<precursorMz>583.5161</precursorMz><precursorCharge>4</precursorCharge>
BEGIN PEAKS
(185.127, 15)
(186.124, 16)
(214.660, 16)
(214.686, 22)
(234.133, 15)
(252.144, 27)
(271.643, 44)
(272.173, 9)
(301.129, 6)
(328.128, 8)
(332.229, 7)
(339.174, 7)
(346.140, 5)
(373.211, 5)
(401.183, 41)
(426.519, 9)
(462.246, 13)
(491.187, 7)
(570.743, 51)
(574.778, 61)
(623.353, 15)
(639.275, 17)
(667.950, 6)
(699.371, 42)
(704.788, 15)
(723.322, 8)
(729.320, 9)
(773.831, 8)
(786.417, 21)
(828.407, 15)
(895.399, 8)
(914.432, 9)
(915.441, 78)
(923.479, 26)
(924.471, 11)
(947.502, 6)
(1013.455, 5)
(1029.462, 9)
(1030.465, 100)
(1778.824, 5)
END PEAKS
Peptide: RRNDSGDHSDHMHYYQGKK
Estimated confidence: 90%
Mods: none | Formula: C96H143N35O32S | Precursor mass error: -0.3 ppm | Matched intensity: 33% | Cleavages seen: 8 of 18 | Protein's organism: Mus musculus | Observed mass: 2330.035 Da | Stretches of unproven order: R1-D4, S5-D7, H8-D10, Y15-Q16, G17-K19
Annotation: {"b10++": 570.743, "b4++": 271.643, "b7++": 401.183, "y7+": 923.479, "y6+": 786.417, "b11++": 639.275, "y5+": 623.353, "b12++": 704.788, "y7++": 462.246, "b11+++": 426.519, "y15++": 895.399, "y3+": 332.229}

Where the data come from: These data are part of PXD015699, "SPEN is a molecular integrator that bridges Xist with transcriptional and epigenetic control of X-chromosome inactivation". In terms of species, the sample is from Mus musculus. Conditions of this sample: material: nuclear extract; extract: GFP-trap immunoprecipitate. Proteolysis was carried out with trypsin. Instrument: Q Exactive HF-X (fragmentation by HCD).